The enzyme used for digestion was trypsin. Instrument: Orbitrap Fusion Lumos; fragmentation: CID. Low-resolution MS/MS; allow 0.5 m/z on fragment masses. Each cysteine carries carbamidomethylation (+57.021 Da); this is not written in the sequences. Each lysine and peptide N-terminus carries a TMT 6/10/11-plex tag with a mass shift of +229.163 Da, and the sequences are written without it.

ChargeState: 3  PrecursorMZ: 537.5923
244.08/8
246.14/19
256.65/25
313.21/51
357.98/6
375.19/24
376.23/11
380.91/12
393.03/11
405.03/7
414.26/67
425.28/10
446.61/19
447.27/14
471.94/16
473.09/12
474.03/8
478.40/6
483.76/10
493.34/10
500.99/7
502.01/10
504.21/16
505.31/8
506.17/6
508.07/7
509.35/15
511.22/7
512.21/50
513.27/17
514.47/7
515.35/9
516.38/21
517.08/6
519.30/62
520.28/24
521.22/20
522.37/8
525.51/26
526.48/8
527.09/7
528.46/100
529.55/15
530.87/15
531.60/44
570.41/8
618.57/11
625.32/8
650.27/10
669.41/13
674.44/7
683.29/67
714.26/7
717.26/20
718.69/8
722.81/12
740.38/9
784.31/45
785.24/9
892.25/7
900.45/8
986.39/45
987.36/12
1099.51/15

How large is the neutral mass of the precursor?
It comes to 1609.755 Da, via (m/z − 1.00728) × 3.

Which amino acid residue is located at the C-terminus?
Arginine, i.e. R.

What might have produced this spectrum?
YFEDSDIHEAR, 99%

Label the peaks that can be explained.
| m/z | ion |
|---|---|
| 246.14 | y2+ |
| 256.65 | y4++ |
| 313.21 | y5++ |
| 375.19 | y3+ |
| 414.26 | y7++ |
| 471.94 | y8++ |
| 512.21 | y4+ |
| 513.27 | y4+ 13C |
| 531.60 | precursor-H2O+++ |
| 625.32 | y5+ |
| 669.41 | b3+ |
| 674.44 | b9-H2O++ |
| 683.29 | b9++ |
| 718.69 | b10++ |
| 740.38 | y6+ |
| 784.31 | b4+ |
| 785.24 | b4+ 13C |
| 986.39 | b6+ |
| 987.36 | b6+ 13C |
| 1099.51 | b7+ |